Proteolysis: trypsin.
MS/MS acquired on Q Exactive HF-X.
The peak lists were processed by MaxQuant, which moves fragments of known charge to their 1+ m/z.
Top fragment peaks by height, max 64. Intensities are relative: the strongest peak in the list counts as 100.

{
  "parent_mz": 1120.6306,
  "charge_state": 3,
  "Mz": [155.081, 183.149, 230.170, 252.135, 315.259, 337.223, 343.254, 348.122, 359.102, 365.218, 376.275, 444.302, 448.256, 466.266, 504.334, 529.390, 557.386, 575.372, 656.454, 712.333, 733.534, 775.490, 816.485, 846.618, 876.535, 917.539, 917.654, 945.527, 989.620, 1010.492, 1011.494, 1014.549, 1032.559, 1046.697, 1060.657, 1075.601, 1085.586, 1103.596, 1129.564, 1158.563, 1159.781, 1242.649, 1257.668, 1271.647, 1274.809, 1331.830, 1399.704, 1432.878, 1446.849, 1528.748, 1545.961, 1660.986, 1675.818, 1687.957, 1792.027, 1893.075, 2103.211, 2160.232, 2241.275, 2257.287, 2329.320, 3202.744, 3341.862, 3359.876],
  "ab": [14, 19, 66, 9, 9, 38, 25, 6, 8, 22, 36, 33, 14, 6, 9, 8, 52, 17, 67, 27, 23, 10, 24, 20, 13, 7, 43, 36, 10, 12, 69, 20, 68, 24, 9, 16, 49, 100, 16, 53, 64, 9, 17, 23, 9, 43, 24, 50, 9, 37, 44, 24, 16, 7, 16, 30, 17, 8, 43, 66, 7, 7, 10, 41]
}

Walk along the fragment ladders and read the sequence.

Precursor: m/z 1120.6306; charge: 3+; neutral mass: 3358.870 Da.

Reading the y ions from the C-terminus, with water plus a proton (19.018) as the start:
y1 376.275: +357.257 = K(+229.16)
y2 733.534: +357.259 = K(+229.16)
y3 846.618: +113.084 = L/I
y4 917.654: +71.036 = A
y5 1046.697: +129.043 = E
y6 1159.781: +113.084 = L/I
y7 1274.809: +115.028 = D
y8 1331.830: +57.021 = G
y9 1432.878: +101.048 = T
y10 1545.961: +113.083 = L/I
y11 1660.986: +115.025 = D
y12 1792.027: +131.041 = M
y13 1893.075: +101.048 = T
y15 2103.211: +210.136 = a gap (could be L/I + P, in either order)
y16 2160.232: +57.021 = G
y17 2257.287: +97.055 = P
End of the y ladder to MH+: 1102.59 = a gap of unknown composition

In the b series, reading runs from the N-terminus and begins at a proton (1.007):
b1 343.254: +342.247 = L/I with the terminal +229.16
b2 444.302: +101.048 = T
b3 557.386: +113.084 = L/I
b4 656.454: +99.068 = V
b5 816.485: +160.031 = C(+57.02)
b6 945.527: +129.042 = E
b7 1032.559: +87.032 = S
b8 1103.596: +71.037 = A
b10 1257.668: +154.072 = a gap (could be G + P, in either order)

Result: [+229.1629]-LTLVC[+57.0215]ESAPG[210.136]TMDLTGDLEALK[+229.1629]K[+229.1629], incomplete where a mass is shown. L = Leu or Ile.

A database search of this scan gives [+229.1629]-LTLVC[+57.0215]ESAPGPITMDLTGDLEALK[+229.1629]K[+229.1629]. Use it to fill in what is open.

Gap 210.136 -> PI (210.137)
The peptide's calculated mass is 3358.870 Da.

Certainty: almost certain, 99%
Peak labels: 1103.596 b8+, 1032.559 b7+, 656.454 b4+, 2257.287 y17+, 230.170 cleaved tag, 1159.781 y6+, 557.386 b3+, 1432.878 y9+, 1085.586 b8-H2O+, 1545.961 y10+, 917.654 y4+, 1331.830 y8+, 3359.876 prec+, 376.275 y1+, 945.527 b6+, 444.302 b2+, 1893.075 y13+, 343.254 b1+, 1046.697 y5+, 1660.986 y11+, 816.485 b5+, 733.534 y2+, 365.218 internal PGPI, 846.618 y3+, 1014.549 b7-H2O+, 1257.668 b10+, 2103.211 y15+, 1075.601 a8+, 1792.027 y12+, 155.081 internal PG, 1274.809 y7+, 315.259 a1+, 252.135 internal PGP, 2160.232 y16+, 529.390 a3+, 917.539 a6+, 348.122 internal TMD, 466.266 internal PGPIT